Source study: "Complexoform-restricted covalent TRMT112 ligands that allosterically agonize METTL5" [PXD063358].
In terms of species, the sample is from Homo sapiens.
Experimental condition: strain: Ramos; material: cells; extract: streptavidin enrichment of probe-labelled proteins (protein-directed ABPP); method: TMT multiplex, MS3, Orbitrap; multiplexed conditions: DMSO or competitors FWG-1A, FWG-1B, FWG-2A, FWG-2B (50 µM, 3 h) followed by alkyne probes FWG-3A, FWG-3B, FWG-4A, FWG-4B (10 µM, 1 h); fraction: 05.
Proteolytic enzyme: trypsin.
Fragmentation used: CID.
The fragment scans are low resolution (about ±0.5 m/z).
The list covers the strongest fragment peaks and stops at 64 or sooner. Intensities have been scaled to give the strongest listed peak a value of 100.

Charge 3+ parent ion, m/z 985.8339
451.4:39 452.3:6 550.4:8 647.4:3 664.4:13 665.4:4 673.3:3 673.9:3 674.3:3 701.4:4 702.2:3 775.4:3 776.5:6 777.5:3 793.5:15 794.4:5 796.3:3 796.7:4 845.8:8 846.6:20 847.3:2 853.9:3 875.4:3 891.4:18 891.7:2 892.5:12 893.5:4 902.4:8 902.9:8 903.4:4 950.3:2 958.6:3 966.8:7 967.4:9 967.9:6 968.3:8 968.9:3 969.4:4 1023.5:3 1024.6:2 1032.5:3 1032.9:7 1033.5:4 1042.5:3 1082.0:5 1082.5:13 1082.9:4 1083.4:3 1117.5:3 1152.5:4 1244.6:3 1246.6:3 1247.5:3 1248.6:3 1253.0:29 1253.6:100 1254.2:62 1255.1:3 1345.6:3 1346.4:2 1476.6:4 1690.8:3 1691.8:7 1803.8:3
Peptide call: (tmtpro)-QQDSQPEEVMDVLEMVENVK(tmtpro), confident, 99%
Chemical formula: C113[13C]14H209N27[15N]4O44S2
Theoretical neutral mass: 2954.4862 Da
Mass error: -2.1 ppm
Bond coverage: 13 of 19
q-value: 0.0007
Observed mass: 2954.480 Da
What each peak is: 451.4 y1; 452.3 y1 iso1; 550.4 y2; 647.4 y3-NH3; 664.4 y3; 665.4 y3 iso1; 775.4 y4-H2O; 776.5 y4-NH3; 777.5 y4-NH3 iso1; 793.5 y4; 794.4 y4 iso1; 845.8 b12²⁺; 891.4 b5; 892.5 y5; 902.4 b13²⁺; 967.4 b14²⁺; 1032.5 b15²⁺; 1082.5 b16²⁺; 1117.5 b7; 1152.5 y7; 1246.6 b8; 1247.5 b8 iso1; 1248.6 y8-NH3; 1253.6 b19²⁺; 1345.6 b9; 1476.6 b10; 1690.8 b12; 1803.8 b13